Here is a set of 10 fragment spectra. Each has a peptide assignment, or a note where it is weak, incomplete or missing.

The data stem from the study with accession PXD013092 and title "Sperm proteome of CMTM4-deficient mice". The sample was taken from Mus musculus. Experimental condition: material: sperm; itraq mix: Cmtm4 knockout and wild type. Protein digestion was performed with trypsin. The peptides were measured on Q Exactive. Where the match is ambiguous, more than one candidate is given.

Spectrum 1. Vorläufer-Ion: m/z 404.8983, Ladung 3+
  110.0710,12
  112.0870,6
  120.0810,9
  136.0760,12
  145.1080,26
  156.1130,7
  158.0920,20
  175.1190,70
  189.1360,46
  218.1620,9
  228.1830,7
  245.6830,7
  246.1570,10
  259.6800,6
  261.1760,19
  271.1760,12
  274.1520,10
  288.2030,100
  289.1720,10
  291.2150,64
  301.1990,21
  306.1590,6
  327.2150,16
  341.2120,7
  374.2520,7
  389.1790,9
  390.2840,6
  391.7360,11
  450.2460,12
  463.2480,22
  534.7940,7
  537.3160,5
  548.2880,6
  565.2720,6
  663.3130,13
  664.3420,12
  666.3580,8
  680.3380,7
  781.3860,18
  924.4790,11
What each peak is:
112.0870	imm. R-NH3
136.0760	imm. Y
145.1080	tag ion
158.0920	y1-NH3
175.1190	y1
218.1620	a1
246.1570	b1
259.6800	b2^2+
271.1760	y2-NH3
288.2030	y2
341.2120	b3^2+
463.2480	b5^2+
680.3380	internal K(itraq4)YED
Leading candidate: (itraq4)-TK(itraq4)YEDLR (confident)

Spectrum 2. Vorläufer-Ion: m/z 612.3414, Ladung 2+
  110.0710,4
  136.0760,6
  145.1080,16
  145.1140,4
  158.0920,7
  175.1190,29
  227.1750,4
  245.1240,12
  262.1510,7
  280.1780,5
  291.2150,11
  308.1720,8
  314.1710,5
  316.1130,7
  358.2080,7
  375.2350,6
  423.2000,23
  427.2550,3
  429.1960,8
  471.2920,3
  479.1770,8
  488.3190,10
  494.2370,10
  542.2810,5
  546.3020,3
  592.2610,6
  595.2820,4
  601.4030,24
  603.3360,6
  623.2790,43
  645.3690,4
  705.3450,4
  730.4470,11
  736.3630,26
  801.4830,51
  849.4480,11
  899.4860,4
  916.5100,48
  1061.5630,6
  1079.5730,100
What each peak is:
136.0760	imm. Y
145.1080	tag ion
158.0920	y1-NH3
175.1190	y1
227.1750	internal IL
245.1240	y2-NH3
262.1510	y2
280.1780	a1
308.1720	b1
314.1710	internal AEI
316.1130	internal DAE
358.2080	y3-NH3
375.2350	y3
423.2000	b2
427.2550	internal AEIL
429.1960	internal DAEI
471.2920	y4-NH3
488.3190	y4
494.2370	b3
595.2820	a4
601.4030	y5
603.3360	precursor-H2O^2+
623.2790	b4
730.4470	y6
736.3630	b5
801.4830	y7
849.4480	b6
899.4860	y8-NH3
916.5100	y8
Leading candidate: (itraq4)-YDAEILLSR (confident)

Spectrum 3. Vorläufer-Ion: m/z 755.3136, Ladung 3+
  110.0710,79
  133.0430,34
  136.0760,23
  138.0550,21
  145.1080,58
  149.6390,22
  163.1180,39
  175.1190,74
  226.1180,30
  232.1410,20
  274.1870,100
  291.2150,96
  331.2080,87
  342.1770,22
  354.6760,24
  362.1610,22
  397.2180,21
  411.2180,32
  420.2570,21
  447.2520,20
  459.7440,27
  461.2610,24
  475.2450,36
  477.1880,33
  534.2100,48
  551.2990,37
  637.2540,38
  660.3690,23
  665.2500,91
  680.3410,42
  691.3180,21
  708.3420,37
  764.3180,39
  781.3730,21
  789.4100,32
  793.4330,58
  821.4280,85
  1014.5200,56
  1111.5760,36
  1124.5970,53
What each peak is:
133.0430	imm. C(cam)
145.1080	tag ion
274.1870	y1-NH3
291.2150	y1
362.1610	b2
397.2180	y5^2+
420.2570	y2
477.1880	b3
534.2100	b4
551.2990	y3
637.2540	a5
665.2500	b5
680.3410	y4
764.3180	b6
Leading candidate: (itraq4)-C(cam)GDGMVC(cam)SNGEC(cam)IEMEK(itraq4) (confident)

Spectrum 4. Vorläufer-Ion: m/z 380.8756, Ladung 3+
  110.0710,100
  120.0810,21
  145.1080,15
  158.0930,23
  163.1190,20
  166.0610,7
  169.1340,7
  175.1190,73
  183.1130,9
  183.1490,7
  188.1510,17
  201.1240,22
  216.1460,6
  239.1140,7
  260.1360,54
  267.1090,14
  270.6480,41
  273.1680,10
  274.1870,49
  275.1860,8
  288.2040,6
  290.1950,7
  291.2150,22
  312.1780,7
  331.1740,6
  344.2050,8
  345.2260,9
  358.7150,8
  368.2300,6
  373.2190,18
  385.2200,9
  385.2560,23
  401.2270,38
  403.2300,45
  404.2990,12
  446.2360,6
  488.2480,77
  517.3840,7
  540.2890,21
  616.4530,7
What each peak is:
110.0710	imm. H
145.1080	tag ion
158.0930	y1-NH3
175.1190	y1
239.1140	internal HE-CO
260.1360	b1
267.1090	internal HE
270.6480	y4^2+
274.1870	y2
345.2260	a2
373.2190	b2
385.2200	y3-H2O
403.2300	y3
488.2480	b3
540.2890	y4
Leading candidate: (itraq4)-DIDIHEVR (confident)

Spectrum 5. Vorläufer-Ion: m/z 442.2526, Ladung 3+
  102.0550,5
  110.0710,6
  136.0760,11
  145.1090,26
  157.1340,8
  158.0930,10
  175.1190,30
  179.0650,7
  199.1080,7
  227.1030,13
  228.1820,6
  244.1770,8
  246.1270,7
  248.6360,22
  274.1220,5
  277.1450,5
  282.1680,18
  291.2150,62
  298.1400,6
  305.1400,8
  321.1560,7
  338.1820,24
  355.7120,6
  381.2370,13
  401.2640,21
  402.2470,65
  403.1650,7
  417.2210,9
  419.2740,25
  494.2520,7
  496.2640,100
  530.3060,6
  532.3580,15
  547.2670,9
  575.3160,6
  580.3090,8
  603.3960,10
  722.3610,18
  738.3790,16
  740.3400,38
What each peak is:
102.0550	imm. E
110.0710	imm. H
145.1090	tag ion
199.1080	internal PE-CO
227.1030	internal PE
248.6360	b3^2+
282.1680	b1
291.2150	y1
298.1400	internal PEA
381.2370	b2
401.2640	y2-H2O
402.2470	y2-NH3
419.2740	y2
496.2640	b3
532.3580	y3
603.3960	y4
722.3610	b5
Leading candidate: (itraq4)-HVDPEALQK(itraq4) (confident)

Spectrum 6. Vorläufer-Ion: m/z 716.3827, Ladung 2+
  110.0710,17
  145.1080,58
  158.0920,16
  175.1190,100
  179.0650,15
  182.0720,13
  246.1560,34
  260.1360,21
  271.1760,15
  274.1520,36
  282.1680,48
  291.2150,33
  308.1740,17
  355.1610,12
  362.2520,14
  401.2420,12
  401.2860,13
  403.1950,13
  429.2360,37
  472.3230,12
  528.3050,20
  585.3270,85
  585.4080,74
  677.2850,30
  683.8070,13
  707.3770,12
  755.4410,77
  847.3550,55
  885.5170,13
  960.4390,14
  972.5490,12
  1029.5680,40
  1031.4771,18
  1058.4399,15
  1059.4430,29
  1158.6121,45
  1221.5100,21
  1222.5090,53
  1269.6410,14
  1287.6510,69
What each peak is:
145.1080	tag ion
158.0920	y1-NH3
175.1190	y1
246.1560	a1
271.1760	y2-NH3
274.1520	b1
401.2860	y3
403.1950	b2
472.3230	y4
585.4080	y5
707.3770	precursor-H2O^2+
847.3550	b7
885.5170	y8
960.4390	b8
972.5490	y9
1029.5680	y10
1031.4771	b9
1158.6121	y11
Leading candidate: (itraq4)-EEGSQGDIALIR (confident)

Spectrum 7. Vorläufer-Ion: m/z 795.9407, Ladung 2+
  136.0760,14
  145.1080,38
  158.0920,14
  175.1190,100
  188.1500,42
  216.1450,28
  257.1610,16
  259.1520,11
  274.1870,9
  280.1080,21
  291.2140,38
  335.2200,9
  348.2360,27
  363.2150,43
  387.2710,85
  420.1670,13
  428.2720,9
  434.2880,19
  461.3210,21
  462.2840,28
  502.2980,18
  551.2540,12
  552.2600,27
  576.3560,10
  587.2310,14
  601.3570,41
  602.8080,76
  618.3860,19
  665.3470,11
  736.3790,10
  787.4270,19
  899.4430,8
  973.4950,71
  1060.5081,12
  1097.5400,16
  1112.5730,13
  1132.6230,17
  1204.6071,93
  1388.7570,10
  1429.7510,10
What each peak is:
145.1080	tag ion
158.0920	y1-NH3
175.1190	y1
188.1500	a1
216.1450	b1
257.1610	y2-NH3
274.1870	y2
335.2200	a2
363.2150	b2
387.2710	y3
434.2880	a3
462.2840	b3
502.2980	y4
587.2310	internal PSGTED
601.3570	b4-NH3
602.8080	b10^2+
618.3860	b4
787.4270	precursor-NH3^2+
973.4950	y9
1112.5730	y10-NH3
1204.6071	b10
Leading candidate: (itraq4)-AFVRPSGTEDIVR (confident)

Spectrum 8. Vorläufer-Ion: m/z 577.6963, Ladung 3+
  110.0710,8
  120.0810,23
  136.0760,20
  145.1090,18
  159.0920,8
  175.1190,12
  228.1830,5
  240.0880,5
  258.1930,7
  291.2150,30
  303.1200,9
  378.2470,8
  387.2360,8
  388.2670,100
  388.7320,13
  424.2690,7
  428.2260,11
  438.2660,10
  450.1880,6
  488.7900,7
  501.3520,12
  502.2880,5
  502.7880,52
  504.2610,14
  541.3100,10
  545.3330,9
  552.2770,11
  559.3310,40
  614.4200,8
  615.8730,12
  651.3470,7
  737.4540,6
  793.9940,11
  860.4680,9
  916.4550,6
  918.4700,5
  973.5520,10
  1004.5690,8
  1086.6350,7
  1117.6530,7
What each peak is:
145.1090	tag ion
258.1930	b1
291.2150	y1
388.2670	y2
388.7320	b4^2+
438.2660	b5^2+
501.3520	y3
502.7880	b6^2+
504.2610	b3
559.3310	b7^2+
614.4200	y8^2+
615.8730	b8^2+
737.4540	y10^2+
1004.5690	b6
1117.6530	b7
Leading candidate: (itraq4)-LMDK(itraq4)VELLLPK(itraq4) (confident)

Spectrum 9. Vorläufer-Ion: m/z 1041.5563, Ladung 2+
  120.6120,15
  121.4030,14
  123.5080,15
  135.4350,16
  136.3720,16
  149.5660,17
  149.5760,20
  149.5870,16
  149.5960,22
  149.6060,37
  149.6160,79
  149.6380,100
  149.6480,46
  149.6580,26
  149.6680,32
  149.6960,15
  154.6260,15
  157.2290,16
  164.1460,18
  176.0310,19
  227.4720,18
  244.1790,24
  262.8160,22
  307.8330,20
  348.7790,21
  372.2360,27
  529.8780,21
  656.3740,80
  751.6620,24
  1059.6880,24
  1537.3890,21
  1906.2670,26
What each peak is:
244.1790	b1
372.2360	b2
656.3740	y6
Leading candidate: (itraq4)-VQPEEMAVLVADSPISPR (possible)

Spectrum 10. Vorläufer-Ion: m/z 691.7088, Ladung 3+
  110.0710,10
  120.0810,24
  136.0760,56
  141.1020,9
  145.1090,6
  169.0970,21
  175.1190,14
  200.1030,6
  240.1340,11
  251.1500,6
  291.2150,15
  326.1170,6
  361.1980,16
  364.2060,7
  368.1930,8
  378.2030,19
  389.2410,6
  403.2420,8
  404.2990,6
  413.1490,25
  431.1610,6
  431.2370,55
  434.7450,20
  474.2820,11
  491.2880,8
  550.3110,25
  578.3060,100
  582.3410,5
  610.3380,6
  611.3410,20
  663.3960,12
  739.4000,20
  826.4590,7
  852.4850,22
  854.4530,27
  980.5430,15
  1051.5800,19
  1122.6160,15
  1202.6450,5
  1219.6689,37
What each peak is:
110.0710	imm. H
120.0810	imm. F
136.0760	imm. Y
141.1020	internal PA-CO
145.1090	tag ion
169.0970	internal PA
175.1190	y1
200.1030	internal AQ
240.1340	internal PAA
251.1500	internal HL
361.1980	y2
368.1930	internal PAAQ
403.2420	a3
431.2370	b3
474.2820	y3
550.3110	a4
578.3060	b4
610.3380	y10^2+
611.3410	y4
739.4000	y5
826.4590	a6
852.4850	y6
854.4530	b6
980.5430	y7
1051.5800	y8
1122.6160	y9
1202.6450	y10-NH3
1219.6689	y10
Leading candidate: (itraq4)-SAQFLYPAAQLQHLWR (confident)